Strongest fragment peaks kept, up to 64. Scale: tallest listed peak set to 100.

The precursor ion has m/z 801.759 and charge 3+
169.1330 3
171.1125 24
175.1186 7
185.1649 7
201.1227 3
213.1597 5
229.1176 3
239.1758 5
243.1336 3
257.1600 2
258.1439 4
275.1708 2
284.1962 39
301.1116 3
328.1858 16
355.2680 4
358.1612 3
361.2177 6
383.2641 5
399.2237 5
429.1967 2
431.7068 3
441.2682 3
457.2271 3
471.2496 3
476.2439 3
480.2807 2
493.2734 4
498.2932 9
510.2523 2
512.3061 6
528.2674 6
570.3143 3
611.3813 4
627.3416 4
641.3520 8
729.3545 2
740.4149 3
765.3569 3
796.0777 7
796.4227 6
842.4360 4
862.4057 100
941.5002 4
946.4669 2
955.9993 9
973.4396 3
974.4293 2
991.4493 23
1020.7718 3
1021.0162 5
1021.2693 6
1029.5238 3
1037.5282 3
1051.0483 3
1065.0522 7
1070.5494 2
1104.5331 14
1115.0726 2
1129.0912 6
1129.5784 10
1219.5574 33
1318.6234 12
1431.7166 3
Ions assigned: 275.1708 [y2] | 493.2734 [y4] | 729.3545 [b6] | 842.4360 [b7] | 941.5002 [b8] | 471.2496 [b8++] | 955.9993 [b17++] | 1029.5238 [b18++] | 1065.0522 [b19++] | 1129.0912 [b20++] | 257.1600 [y2-H2O] | 258.1439 [y2-NH3] | 476.2439 [y4-NH3] | 1021.0162 [b18-NH3++] | 796.0777 [prec-NH3+++]
Assignment: SNRLEELVLENAGLRTDFAQK (90%)
Chemical formula: C103H171N31O35 | Bond coverage: 7 of 20 | Species: Homo sapiens | Order taken from the database: S1-E6, L9-D17
Probable co-eluting peptide: AVLVDLEPGTMDSVR [z=2] - 171.1125 [b2] | 175.1186 [y1] | 284.1962 [b3] | 361.2177 [y3] | 383.2641 [b4] | 498.2932 [b5] | 740.4149 [b7] | 765.3569 [y7] | 862.4057 [y8] | 991.4493 [y9] | 1104.5331 [y10] | 1219.5574 [y11] | 1318.6234 [y12] | 1431.7166 [y13]

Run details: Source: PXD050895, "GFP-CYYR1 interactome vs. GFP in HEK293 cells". This one is from Homo sapiens. Conditions of this sample: strain: HEK293; material: cell lysate; extract: GFP-Trap affinity pull-down. Protein cleavage by trypsin. The mass spectrometer used was Q Exactive HF-X, with HCD as the fragmentation method.